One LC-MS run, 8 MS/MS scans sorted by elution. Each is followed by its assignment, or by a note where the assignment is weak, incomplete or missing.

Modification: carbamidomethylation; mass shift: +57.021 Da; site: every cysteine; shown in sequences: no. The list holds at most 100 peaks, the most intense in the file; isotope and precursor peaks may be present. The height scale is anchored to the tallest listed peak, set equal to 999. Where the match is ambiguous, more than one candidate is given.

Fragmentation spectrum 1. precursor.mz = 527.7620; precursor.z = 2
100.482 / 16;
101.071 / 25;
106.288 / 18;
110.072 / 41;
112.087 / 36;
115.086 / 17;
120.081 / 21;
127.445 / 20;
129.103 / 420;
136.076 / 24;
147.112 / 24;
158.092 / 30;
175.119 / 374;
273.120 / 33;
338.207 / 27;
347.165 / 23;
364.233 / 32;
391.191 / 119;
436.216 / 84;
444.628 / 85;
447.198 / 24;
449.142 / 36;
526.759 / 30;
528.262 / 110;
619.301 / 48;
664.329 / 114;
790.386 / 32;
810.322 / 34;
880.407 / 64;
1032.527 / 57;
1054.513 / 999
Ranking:
1. VKADIDTDR and a sodium ion in place of a proton (+21.982 Da), position not fixed by the fragments | low
Precursor neutral mass: 1053.509 Da
Labelled peaks:
prec: 1054.513
y1: 175.119
y3: 391.191
b6: 664.329
b4: 436.216
b8: 880.407
y5: 619.301
Imm-R-17: 112.087
y7-17: 810.322
y2-17: 273.120
y1-17: 158.092

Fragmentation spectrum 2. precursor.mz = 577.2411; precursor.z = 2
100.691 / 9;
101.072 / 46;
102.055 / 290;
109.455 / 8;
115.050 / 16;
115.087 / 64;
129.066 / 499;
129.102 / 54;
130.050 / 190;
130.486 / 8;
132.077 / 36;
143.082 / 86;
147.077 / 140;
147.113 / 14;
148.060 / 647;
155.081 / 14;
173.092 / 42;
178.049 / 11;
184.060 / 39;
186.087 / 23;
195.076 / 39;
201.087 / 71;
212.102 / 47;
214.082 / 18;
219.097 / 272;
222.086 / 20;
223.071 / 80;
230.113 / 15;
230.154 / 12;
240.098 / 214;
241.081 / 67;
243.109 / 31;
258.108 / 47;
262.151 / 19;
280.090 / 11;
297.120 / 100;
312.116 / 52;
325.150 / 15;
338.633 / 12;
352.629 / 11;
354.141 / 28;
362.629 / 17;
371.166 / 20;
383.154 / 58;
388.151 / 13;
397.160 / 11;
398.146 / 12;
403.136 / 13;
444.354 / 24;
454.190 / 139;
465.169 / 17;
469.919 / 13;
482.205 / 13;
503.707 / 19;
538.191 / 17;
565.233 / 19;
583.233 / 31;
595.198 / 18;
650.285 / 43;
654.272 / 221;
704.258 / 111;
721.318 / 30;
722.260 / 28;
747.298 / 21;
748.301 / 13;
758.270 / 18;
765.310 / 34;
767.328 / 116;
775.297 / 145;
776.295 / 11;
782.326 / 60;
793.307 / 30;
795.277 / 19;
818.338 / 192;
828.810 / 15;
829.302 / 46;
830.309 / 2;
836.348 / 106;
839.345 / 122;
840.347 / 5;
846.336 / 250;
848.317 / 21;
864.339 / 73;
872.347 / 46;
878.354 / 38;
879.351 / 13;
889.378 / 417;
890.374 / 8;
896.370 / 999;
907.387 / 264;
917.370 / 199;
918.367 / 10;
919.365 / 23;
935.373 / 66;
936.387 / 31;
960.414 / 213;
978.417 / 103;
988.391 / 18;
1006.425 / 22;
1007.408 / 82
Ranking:
1. EQGGQAEAAAAE plus a sodium ion in place of a proton (+21.982 Da), site not determined | high
Precursor neutral mass: 1152.468 Da
Labelled peaks:
y10: 896.370
y1: 148.060
a1: 102.055
y2: 219.097
a10: 907.387
b9-18: 846.336
y7: 654.272
b2-18: 240.098
b10-18: 917.370
y1-18: 130.050
b8-18: 775.297
y9: 839.345
b7-18: 704.258
a9: 836.348
a11: 978.417
b3-18: 297.120
AA internal: 143.082
y11-17: 1007.408
b9: 864.339
y2-18: 201.087
b2-17: 241.081
b10: 935.373
AA-28 internal: 115.087
y8: 782.326
b2: 258.108
Imm-Q: 101.072
y10-18: 878.354
y8-17: 765.310
QGG internal: 243.109
y6: 583.233
b8: 793.307
b4-18: 354.141
b7: 722.260
QG internal: 186.087
b11: 1006.425
QGGQ internal: 371.166
GG internal: 115.050
a2: 230.113
b5-18: 482.205
y10-18 isotope: 879.351
b8-18 isotope: 776.295
b10-18 isotope: 918.367
y9 isotope: 840.347

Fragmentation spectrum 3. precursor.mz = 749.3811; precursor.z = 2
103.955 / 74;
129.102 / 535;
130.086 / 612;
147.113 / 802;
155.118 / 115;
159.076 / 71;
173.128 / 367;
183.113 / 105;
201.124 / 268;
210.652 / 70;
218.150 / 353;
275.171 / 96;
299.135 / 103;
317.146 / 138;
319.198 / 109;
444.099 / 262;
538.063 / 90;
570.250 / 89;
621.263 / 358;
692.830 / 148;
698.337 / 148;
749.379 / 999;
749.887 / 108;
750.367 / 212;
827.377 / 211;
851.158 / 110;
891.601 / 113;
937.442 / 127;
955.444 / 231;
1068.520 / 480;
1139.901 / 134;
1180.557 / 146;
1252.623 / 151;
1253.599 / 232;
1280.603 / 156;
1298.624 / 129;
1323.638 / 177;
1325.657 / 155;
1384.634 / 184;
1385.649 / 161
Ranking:
1. LSTGAIQEGSVNTAK plus a sodium ion in place of a proton (+21.982 Da), site not determined | high
Precursor neutral mass: 1496.748 Da
Labelled peaks:
prec^2: 749.379
y1: 147.113
y1-17: 130.086
y1-18: 129.102
y10: 1068.520
a2: 173.128
y2: 218.150
b2: 201.124
y9: 955.444
y8: 827.377
b13: 1280.603
y14^2: 692.830
STGA internal: 317.146
y9-18: 937.442
y3: 319.198
prec^2 isotope: 749.887
b2-18: 183.113
TG internal: 159.076

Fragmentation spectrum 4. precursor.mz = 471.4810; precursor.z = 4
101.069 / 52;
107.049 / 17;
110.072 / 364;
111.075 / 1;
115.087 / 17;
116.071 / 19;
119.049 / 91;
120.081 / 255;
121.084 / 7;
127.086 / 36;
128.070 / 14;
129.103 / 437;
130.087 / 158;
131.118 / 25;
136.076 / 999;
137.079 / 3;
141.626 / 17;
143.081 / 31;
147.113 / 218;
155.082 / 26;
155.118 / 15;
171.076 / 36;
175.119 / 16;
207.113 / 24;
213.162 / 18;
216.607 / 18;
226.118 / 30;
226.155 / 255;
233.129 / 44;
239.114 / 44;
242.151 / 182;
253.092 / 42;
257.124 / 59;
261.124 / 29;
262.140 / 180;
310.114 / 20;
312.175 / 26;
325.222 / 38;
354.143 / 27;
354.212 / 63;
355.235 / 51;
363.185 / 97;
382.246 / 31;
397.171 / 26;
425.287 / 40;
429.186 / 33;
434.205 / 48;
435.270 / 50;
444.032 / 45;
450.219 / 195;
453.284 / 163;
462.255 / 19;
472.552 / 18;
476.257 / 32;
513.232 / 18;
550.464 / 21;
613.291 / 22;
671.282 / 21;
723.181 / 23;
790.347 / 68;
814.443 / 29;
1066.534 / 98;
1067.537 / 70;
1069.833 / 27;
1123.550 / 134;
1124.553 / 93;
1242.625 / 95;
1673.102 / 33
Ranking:
1. AGPKVPYTHDGFYSTDK | very high
Precursor neutral mass: 1881.895 Da
Labelled peaks:
Imm-Y: 136.076
y1-18: 129.103
Imm-H: 110.072
PK internal: 226.155
Imm-F: 120.081
y1: 147.113
y4: 450.219
y2: 262.140
b5: 453.284
y1-17: 130.087
b11: 1123.550
b10: 1066.534
y3: 363.185
b11 isotope: 1124.553
b10 isotope: 1067.537
b4: 354.212
a2: 101.069
b5-18: 435.270
TH internal: 239.114
PY-28 internal: 233.129
HD internal: 253.092
a5: 425.287
PKV internal: 325.222
GP-28 internal: 127.086
b9^2: 476.257
GPKV internal: 382.246
b3: 226.118
b8: 814.443
PY internal: 261.124
THD internal: 354.143
GP internal: 155.082
y5: 613.291
PYTHDG internal: 671.282
HDG internal: 310.114
y4-18^2: 216.607
Imm-F isotope: 121.084
Imm-Y isotope: 137.079
Imm-H isotope: 111.075

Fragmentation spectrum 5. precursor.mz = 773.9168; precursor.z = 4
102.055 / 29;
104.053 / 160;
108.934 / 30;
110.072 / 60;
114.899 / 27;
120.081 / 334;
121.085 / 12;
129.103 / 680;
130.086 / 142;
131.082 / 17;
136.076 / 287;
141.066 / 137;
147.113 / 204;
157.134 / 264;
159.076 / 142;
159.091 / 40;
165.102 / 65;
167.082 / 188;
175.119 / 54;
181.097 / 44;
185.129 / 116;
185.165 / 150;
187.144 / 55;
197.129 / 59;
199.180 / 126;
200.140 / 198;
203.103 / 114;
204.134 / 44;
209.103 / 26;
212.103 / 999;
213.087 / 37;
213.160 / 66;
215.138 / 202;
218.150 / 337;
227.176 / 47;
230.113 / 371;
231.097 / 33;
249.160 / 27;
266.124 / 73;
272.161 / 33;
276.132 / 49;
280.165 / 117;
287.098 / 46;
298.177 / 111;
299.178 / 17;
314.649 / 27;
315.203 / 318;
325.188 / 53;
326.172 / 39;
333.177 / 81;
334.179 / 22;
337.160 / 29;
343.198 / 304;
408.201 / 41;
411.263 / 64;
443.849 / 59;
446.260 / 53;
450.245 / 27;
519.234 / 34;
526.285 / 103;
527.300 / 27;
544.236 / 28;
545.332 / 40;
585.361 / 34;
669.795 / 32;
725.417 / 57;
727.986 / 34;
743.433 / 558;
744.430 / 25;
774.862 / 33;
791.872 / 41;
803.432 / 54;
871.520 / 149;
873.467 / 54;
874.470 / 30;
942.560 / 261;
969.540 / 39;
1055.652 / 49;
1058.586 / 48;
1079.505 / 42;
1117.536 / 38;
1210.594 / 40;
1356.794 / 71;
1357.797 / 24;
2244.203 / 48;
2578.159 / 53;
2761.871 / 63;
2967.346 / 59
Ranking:
1. ASAIITEN(+0.98)GNLAGHAAIMGMLLAKPTVIDAK | moderate
2. ASAIITENGN(+0.98)LAGHAAIMGMLLAKPTVIDAK | very low
Precursor neutral mass: 3091.638 Da
Labelled peaks (best match):
b3-18: 212.103
y1-18: 129.103
y7: 743.433
b3: 230.113
y2: 218.150
a4: 315.203
b4: 343.198
AI-28 internal: 157.134
y9: 942.560
y1: 147.113
IT internal: 215.138
y2-18: 200.140
Imm-M: 104.053
VI-28 internal: 185.165
y8: 871.520
b2: 159.076
y1-17: 130.086
b2-18: 141.066
II-28 internal: 199.180
PTV-18 internal: 280.165
AI internal: 185.129
TE-28 internal: 203.103
PTV internal: 298.177
PTVID internal: 526.285
y3: 333.177
AGH internal: 266.124
y13: 1356.794
VI internal: 213.160
PTVI internal: 411.263
Imm-H: 110.072
IT-18 internal: 197.129
y7-18: 725.417
IT-28 internal: 187.144
y4: 446.260
b4-18: 325.188
y10: 1055.652
II internal: 227.176
N(+0.98)GN internal: 287.098
y5: 545.332
TE-18 internal: 213.087
TE internal: 231.097
SAI internal: 272.161
AGHA internal: 337.160
Imm-E: 102.055
HA internal: 209.103
y7 isotope: 744.430
y13 isotope: 1357.797
y3 isotope: 334.179
a2: 131.082
PTV internal isotope: 299.178

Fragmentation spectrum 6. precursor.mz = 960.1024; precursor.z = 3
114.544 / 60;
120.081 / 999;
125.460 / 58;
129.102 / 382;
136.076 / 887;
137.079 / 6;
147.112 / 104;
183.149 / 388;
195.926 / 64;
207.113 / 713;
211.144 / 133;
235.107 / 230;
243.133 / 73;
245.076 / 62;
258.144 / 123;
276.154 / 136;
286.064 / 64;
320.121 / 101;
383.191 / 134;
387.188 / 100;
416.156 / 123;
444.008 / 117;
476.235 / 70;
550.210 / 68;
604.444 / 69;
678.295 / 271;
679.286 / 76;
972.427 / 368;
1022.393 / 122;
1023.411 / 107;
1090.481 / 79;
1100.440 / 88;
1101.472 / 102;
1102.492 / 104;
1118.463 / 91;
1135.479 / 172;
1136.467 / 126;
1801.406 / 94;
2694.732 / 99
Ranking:
1. AYEDDAKNDLPLN(+0.98)GFIEFFSDAEEK | high
Precursor neutral mass: 2877.285 Da
Labelled peaks:
Imm-F: 120.081
Imm-Y: 136.076
a2: 207.113
LP-28 internal: 183.149
y1-18: 129.102
y8: 972.427
y6: 678.295
b2: 235.107
b10: 1135.479
y2: 276.154
PLN(+0.98)G internal: 383.191
LP internal: 211.144
y2-18: 258.144
b9: 1022.393
y1: 147.112
y9: 1101.472
N(+0.98)GF internal: 320.121
y3-18: 387.188
b10-17: 1118.463
IE internal: 243.133
y4: 476.235
ED internal: 245.076
Imm-Y isotope: 137.079

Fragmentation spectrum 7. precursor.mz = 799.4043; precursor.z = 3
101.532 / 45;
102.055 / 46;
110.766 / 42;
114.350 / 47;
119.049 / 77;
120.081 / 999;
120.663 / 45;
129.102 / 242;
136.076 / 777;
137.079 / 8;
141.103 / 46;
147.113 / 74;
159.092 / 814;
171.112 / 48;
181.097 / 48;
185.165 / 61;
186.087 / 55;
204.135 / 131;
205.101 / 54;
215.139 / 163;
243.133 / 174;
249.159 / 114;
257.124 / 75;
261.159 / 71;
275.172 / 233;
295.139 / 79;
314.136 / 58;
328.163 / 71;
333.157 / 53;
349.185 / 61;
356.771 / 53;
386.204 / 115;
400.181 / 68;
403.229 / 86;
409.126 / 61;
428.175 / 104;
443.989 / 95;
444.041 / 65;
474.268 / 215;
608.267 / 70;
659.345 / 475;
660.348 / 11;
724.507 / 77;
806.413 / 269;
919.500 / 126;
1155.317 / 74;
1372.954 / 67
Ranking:
1. LEWPTDNPTFLYLFGQAQAGK | high
Precursor neutral mass: 2395.191 Da
Labelled peaks:
Imm-F: 120.081
Imm-W: 159.092
Imm-Y: 136.076
y7: 659.345
y8: 806.413
y1-18: 129.102
y3: 275.172
y5: 474.268
b2: 243.133
a2: 215.139
y2: 204.135
y9: 919.500
y4-17: 386.204
PTDN internal: 428.175
y4: 403.229
GQA internal: 257.124
y1: 147.113
FL internal: 261.159
QAQ internal: 328.163
PTD internal: 314.136
GQ internal: 186.087
FGQ internal: 333.157
Imm-E: 102.055
y7 isotope: 660.348
Imm-Y isotope: 137.079

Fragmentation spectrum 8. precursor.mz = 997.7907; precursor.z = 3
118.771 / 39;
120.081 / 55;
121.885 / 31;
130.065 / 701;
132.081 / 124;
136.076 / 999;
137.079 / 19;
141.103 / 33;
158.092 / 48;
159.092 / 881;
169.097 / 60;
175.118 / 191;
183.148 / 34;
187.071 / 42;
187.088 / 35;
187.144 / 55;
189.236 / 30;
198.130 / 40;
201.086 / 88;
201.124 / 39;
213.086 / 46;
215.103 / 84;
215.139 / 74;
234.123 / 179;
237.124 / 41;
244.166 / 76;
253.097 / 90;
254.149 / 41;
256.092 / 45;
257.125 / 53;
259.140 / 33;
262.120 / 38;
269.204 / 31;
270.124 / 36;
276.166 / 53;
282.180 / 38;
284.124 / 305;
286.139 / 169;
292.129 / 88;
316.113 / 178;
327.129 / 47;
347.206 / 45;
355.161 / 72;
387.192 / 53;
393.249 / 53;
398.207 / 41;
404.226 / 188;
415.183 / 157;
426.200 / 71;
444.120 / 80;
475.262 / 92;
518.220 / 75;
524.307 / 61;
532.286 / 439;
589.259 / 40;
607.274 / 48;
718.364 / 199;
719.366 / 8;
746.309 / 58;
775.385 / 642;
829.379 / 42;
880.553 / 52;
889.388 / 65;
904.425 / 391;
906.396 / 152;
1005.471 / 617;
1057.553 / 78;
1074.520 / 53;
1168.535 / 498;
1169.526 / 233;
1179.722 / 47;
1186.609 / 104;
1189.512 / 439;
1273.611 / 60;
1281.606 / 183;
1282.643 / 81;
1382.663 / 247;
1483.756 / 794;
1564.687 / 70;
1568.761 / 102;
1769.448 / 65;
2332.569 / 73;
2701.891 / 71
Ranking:
1. AN(+0.98)GTVYQGNPADYAWTLYTEGWGAGATR | high
Precursor neutral mass: 2990.350 Da
Labelled peaks:
Imm-Y: 136.076
Imm-W: 159.092
y8: 775.385
y10: 1005.471
y11: 1168.535
y6: 532.286
b12: 1189.512
y9: 904.425
PAD internal: 284.124
y13: 1382.663
y7: 718.364
y1: 175.118
y4: 404.226
y12: 1281.606
b9: 906.396
y14: 1568.761
y5: 475.262
YQ internal: 292.129
TL internal: 215.139
b5-18: 426.200
PA internal: 169.097
TL-28 internal: 187.144
GAGA internal: 257.125
y4-17: 387.192
y2: 276.166
b6: 607.274
y1-17: 158.092
b4-18: 327.129
y3: 347.206
b2: 187.071
b6-18: 589.259
TV internal: 201.124
PA-28 internal: 141.103
y2-17: 259.140
Imm-Y isotope: 137.079
y7 isotope: 719.366

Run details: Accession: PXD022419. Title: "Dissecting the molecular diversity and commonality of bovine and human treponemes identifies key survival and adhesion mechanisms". Digestion: trypsin. Data acquired on Q Exactive.